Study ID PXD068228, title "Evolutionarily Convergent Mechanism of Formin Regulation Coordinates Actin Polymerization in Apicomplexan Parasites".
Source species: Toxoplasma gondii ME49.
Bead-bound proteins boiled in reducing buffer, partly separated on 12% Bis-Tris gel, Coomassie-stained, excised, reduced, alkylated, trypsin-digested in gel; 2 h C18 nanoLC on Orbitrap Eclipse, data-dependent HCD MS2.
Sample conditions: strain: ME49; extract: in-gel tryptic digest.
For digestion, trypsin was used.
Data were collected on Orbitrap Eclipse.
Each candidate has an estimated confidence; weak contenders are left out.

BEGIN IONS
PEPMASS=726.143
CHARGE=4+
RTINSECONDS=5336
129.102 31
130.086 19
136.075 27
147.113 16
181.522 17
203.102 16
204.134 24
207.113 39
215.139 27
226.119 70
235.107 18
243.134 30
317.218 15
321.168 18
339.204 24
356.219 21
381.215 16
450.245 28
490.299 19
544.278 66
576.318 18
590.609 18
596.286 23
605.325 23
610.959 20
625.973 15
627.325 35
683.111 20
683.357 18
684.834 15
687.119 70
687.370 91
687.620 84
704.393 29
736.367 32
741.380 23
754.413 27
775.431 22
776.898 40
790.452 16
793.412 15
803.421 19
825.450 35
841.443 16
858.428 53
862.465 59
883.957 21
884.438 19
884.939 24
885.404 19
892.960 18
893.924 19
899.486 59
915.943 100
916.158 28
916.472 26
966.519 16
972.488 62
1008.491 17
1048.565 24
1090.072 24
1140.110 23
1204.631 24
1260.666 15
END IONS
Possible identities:
* GVPQIEVTFDVDRNGILSVSAVDKGTGK - fairly confident
Molecular formula: C126H209N35O43
Monoisotopic mass: 2900.5244 Da
Bond coverage: 11 of 27
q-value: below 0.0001
Organism: Toxoplasma gondii
Neutral mass: 2900.543 Da
Order taken from the database: G1-V2, P3-Q4, I5-V7, T8-L17, S18-V19, K24-T26
Annotation: a2 at 129.102, y1-NH3 at 130.086, y1 at 147.113, y2 at 204.134, internal PQI at 339.204, y5 at 490.299, y6 at 605.325, y26++++ at 687.119, y7-NH3 at 687.370, y7 at 704.393, y8 at 775.431, b14-H2O++ at 776.898, y9 at 862.465, y18-H2O++ at 899.486, y11 at 1048.565, y21++ at 1090.072, b22-H2O++ at 1140.110, y24++ at 1260.666